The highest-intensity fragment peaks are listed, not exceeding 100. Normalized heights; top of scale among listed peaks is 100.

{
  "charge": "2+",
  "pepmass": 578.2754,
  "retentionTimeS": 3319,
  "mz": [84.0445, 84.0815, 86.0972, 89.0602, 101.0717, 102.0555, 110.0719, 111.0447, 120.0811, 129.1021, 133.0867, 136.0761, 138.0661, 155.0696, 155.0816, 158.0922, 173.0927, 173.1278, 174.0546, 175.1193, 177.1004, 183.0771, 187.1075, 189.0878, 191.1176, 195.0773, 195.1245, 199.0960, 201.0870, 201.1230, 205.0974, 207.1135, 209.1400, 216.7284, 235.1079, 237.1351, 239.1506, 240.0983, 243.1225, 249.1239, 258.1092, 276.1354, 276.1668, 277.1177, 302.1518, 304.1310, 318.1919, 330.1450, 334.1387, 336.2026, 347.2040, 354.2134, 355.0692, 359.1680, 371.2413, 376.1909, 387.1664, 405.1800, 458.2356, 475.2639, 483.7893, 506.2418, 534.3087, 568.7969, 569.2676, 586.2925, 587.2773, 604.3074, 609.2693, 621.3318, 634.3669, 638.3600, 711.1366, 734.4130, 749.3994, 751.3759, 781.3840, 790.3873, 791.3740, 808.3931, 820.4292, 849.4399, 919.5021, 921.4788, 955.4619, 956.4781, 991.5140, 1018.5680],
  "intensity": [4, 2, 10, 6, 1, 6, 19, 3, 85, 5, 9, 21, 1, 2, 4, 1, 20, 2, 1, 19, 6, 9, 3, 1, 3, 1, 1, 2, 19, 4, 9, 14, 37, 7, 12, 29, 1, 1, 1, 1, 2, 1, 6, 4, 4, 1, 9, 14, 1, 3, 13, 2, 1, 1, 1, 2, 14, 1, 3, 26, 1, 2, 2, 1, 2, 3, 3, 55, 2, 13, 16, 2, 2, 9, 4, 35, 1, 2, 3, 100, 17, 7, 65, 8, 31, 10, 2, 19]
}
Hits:
1. EAFGFEQATR (confidence 99%)
Molecular formula: C51H74N14O17
Calculated mass: 1154.5356 Da
Explained intensity: 55%
Source protein: Lysine-specific demethylase 5C (KDM5C, P41229)
Protein's organism: Homo sapiens
Neutral mass: 1154.536 Da
Residues whose order the peaks leave open: E1-A2
Annotated peaks:
84.0445	E-H2O immonium
101.0717	Q immonium
102.0555	a1
120.0811	F immonium
158.0922	y1-NH3
173.0927	a2
175.1193	y1
177.1004	int FG-CO
183.0771	b2-H2O
201.0870	b2
205.0974	int FG
240.0983	int EQ-H2O
249.1239	int FE-CO
258.1092	int EQ
276.1354	int AFG
276.1668	y2
277.1177	int FE
330.1450	b3-H2O
334.1387	int GFE
347.2040	y3
376.1909	y6++
387.1664	b4-H2O
405.1800	b4
458.2356	y4-NH3
475.2639	y4
569.2676	prec-H2O++
586.2925	y5-H2O
587.2773	y5-NH3
604.3074	y5
751.3759	y6
790.3873	y7-H2O
791.3740	y7-NH3
808.3931	y7
955.4619	y8
Likely interfering peptide: HVVADAGAFLR/2 at m/z 578.32, with b2 237.1351, b3 336.2026, y6 634.3669, y7 749.3994, y8 820.4292, y9 919.5021, y10 1018.5680

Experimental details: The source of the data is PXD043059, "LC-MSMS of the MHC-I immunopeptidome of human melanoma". Taxon: Homo sapiens. Experimental condition: extract: MHC class I immunoprecipitated peptides. The spectra come from peptides that were not subjected to protease digestion. The instrument used was orbitrap.